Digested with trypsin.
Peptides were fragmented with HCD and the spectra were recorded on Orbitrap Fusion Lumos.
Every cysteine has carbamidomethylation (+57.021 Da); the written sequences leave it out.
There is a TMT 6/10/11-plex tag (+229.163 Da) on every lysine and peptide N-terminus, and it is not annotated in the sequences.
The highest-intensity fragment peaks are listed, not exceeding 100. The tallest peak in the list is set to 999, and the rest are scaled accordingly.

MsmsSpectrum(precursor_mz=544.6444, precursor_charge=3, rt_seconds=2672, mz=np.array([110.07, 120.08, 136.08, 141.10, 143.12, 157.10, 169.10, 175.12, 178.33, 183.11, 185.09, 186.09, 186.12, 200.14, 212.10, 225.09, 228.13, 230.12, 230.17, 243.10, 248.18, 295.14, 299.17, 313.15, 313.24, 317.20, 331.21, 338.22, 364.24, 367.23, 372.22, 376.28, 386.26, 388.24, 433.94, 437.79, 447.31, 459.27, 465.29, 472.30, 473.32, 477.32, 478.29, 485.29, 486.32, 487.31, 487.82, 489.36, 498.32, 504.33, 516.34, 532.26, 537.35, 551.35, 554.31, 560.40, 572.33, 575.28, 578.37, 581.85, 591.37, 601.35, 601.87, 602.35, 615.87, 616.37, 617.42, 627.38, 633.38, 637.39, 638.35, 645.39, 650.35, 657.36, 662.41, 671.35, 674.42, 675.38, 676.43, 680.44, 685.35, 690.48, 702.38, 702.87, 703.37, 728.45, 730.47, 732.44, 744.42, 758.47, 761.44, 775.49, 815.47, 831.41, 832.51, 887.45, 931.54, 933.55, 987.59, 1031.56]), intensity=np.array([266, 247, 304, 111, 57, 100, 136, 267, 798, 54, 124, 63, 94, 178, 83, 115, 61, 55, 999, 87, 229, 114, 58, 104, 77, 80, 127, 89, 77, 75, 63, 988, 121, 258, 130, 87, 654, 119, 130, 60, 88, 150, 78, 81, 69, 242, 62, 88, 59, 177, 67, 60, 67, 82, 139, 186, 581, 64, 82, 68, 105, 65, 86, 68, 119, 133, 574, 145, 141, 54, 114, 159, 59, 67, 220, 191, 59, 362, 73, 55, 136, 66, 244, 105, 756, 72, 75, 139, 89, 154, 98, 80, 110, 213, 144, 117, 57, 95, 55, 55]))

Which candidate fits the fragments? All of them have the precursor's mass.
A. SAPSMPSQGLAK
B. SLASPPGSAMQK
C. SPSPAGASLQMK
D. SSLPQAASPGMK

Best fit: A

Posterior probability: 99%
Fragment assignments: 230.17 intact tag, 376.28 y1+, 703.37 b5+, 447.31 y2+, 572.33 b4+, 617.42 y4+, 388.24 b2+, 560.40 y3+, 832.51 y6+, 554.31 b4-H2O+, 685.35 b5-H2O+, 465.29 y7++, 887.45 b7+, 295.14 int. PSQ-H2O, 313.15 int. PSQ, 485.29 b3+, 317.20 b1+, 728.45 y5-NH3+, 299.17 int. QGL